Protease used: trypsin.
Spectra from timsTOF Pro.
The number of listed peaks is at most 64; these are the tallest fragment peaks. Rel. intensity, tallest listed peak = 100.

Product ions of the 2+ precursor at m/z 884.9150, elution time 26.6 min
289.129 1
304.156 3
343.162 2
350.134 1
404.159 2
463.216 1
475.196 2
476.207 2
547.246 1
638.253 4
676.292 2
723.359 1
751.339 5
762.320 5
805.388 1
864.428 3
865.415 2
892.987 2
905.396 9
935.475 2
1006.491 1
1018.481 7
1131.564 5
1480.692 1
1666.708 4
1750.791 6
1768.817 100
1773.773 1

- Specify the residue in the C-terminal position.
  Arginine, i.e. R.

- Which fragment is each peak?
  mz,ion
304.156,y2
547.246,y4
676.292,y5
905.396,y8
1018.481,y9
1131.564,y10
1480.692,y13
289.129,b2
404.159,b3
475.196,b4
638.253,b5
751.339,b6
864.428,b7
935.475,b8
1006.491,b9
1768.817,precursor
350.134,internal DAY
463.216,internal DAYL

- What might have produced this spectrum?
  - C[+57.0215]KDAYLLAASEQDER, probability 0.99

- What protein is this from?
  UrcA family protein (CCNA_02728, A0A0H3CAK2), residues 74 to 88.